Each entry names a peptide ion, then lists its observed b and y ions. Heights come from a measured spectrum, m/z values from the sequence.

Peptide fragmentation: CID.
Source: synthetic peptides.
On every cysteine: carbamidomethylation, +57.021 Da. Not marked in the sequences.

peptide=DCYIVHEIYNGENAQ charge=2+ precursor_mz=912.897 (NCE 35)
276.0649	1	b2
332.1565	5	y3
439.1282	4	b3
459.1947	1	b7(2+)
461.1991	2	y4
518.2205	12	y5
552.2123	4	b4
597.2684	3	b9(2+)
632.2634	28	y6
637.2940	1	y11(2+)
651.2807	5	b5
654.2899	2	b10(2+)
682.8006	2	b11(2+)
693.8361	1	y12(2+)
747.3219	6	b12(2+)
775.3677	5	y13(2+)
788.3396	5	b6
795.3268	62	y7
804.3434	7	b13(2+)
839.8619	100	b14(2+)
855.3831	30	y14(2+)
917.3822	5	b7
1030.4662	93	b8
1037.4534	3	y9
1174.5123	8	y10
1193.5295	63	b9
1273.5808	5	y11
1307.5725	40	b10
1364.5940	7	b11
1386.6648	2	y12
1493.6366	28	b12
1549.7281	1	y13
1607.6794	12	b13
1678.7166	15	b14
1709.7588	1	y14

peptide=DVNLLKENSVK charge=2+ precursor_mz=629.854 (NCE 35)
215.1026	13	b2
246.1812	4	y2
329.1456	52	b3
333.2133	4	y3
342.2080	1	b6(2+)
409.2425	2	y7(2+)
442.2296	40	b4
447.2562	18	y4
465.7846	7	y8(2+)
507.2667	5	b9(2+)
522.8060	100	y9(2+)
555.3137	20	b5
572.3402	91	y10(2+)
576.2988	53	y5
683.4086	1	b6
704.3937	87	y6
812.4512	19	b7
817.4778	81	y7
926.4942	4	b8
930.5618	24	y8
1013.5262	11	b9
1044.6047	17	y9
1112.5946	10	b10

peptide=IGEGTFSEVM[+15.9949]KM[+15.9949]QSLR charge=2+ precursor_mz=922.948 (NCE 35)
288.2030	5	y2
300.1554	6	b3
357.1768	7	b4
375.2350	29	y3
458.2245	6	b5
503.2936	29	y4
577.2888	10	y9(2+)
598.2868	15	b11(2+)
605.2930	20	b6
650.3290	61	y5
671.8045	8	b12(2+)
692.3250	40	b7
694.3391	47	y11(2+)
735.8338	18	b13(2+)
744.8629	35	y12(2+)
773.3736	100	y13(2+)
778.4240	57	y6
779.3498	19	b14(2+)
821.3676	33	b8
835.8918	15	b15(2+)
837.8949	43	y14(2+)
866.4056	89	y15(2+)
925.4594	5	y7
1024.5278	58	y8
1067.4714	20	b10
1153.5704	36	y9
1195.5664	34	b11
1240.6024	68	y10
1342.6018	17	b12
1387.6708	40	y11
1470.6603	9	b13
1488.7185	9	y12
1545.7400	4	y13
1557.6924	5	b14
1670.7764	90	b15

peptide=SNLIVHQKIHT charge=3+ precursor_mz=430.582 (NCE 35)
120.0655	1	y1
129.0659	1	y2(2+)
202.0822	19	b2
249.6554	1	y4(2+)
257.1244	1	y2
313.6847	2	y5(2+)
315.1663	9	b3
332.6925	1	b6(2+)
370.2085	1	y3
382.2141	12	y6(2+)
431.7483	1	y7(2+)
460.7693	1	b8(2+)
488.2903	35	y8(2+)
498.3035	1	y4
517.3113	1	b9(2+)
527.3188	1	b5
544.8324	100	y9(2+)
585.8408	7	b10(2+)
601.8538	9	y10(2+)
626.3621	4	y5
664.3777	1	b6
763.4210	1	y6
792.4363	1	b7
862.4894	1	y7
920.5312	1	b8
975.5734	1	y8
1033.6152	1	b9

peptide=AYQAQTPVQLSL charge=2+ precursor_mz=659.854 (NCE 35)
219.1339	5	y2
235.1077	2	b2
332.2180	3	y3
363.1663	11	b3
434.2034	12	b4
460.2766	20	y4
559.3450	2	y5
562.2620	67	b5
656.3978	1	y6
663.3097	2	b6
757.4454	100	y7
760.3624	1	b7
859.4308	21	b8
885.5040	6	y8
956.5411	12	y9
987.4894	8	b9
1084.5997	1	y10
1100.5735	18	b10
1187.6055	1	b11
1247.6631	1	y11

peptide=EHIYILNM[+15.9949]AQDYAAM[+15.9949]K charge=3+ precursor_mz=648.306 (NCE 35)
183.0963	1	y3(2+)
267.1088	3	b2
272.1317	1	b4(2+)
294.1482	10	y2
300.1465	1	y5(2+)
328.6738	1	b5(2+)
357.6600	3	y6(2+)
365.1853	25	y3
380.1928	8	b3
385.2158	2	b6(2+)
421.6893	13	y7(2+)
436.2224	39	y4
442.2372	7	b7(2+)
457.2078	14	y8(2+)
515.7549	93	b8(2+)
530.7255	35	y9(2+)
551.2735	47	b9(2+)
587.7470	54	y10(2+)
599.2858	38	y5
615.3028	84	b10(2+)
656.3402	26	b5
672.8163	20	b11(2+)
700.8311	14	y12(2+)
714.3127	100	y6
754.3480	32	b12(2+)
769.4243	50	b6
782.3627	6	y13(2+)
789.8665	30	b13(2+)
825.3851	34	b14(2+)
838.9048	10	y14(2+)
842.3713	90	y7
883.4672	23	b7
898.9028	40	b15(2+)
907.4342	2	y15(2+)
913.4084	56	y8
1030.5027	11	b8
1060.4438	5	y9
1101.5398	10	b9
1174.4867	3	y10
1229.5983	1	b10